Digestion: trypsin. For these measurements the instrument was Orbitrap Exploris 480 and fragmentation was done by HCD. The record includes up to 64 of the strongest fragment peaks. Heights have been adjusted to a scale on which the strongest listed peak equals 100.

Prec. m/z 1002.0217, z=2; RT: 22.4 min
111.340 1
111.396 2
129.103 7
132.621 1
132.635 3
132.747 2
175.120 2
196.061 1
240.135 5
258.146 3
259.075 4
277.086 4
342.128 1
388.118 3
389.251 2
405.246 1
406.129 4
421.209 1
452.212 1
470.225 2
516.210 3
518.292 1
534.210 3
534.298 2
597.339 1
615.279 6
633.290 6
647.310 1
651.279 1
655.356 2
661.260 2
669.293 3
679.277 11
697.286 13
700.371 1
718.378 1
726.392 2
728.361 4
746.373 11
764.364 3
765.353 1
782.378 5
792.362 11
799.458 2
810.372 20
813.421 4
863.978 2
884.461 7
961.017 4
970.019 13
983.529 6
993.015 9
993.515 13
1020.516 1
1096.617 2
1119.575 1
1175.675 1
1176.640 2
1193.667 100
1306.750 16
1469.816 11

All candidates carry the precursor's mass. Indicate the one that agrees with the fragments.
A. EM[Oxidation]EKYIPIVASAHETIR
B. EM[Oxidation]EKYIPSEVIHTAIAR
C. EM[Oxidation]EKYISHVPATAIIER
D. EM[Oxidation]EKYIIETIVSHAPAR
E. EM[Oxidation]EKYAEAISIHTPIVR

Option: A; peptide: EM[Oxidation]EKYIPIVASAHETIR. Matched b and y ions by option: 21 for A, 12 for B, 11 for C, 11 for D and 8 for E.

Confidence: near certain
Matched peaks:
1193.67: y11
810.37: b6
1306.75: y12
993.52: precursor-NH3++
697.29: b5
970.02: precursor-CH4SO++
746.37: b6-CH4SO
1469.82: y13
679.28: b5-H2O
792.36: b6-H2O
993.02: precursor-H2O++
884.46: y8
633.29: b5-CH4SO
983.53: y9
240.14: int(EK-H2O)
782.38: a6
277.09: b2
259.08: b2-H2O
813.42: y7
406.13: b3
669.29: a5
516.21: b4-H2O
258.15: int(EK)
388.12: b3-H2O
1096.62: y10
799.46: y14++
655.36: y5
175.12: y1
389.25: y3
1176.64: y11-NH3
470.23: b4-CH4SO
863.98: y15++
726.39: y6
518.29: y4
1119.58: b9
1020.52: b8
342.13: b3-CH4SO
421.21: int(EKY)
597.34: y11++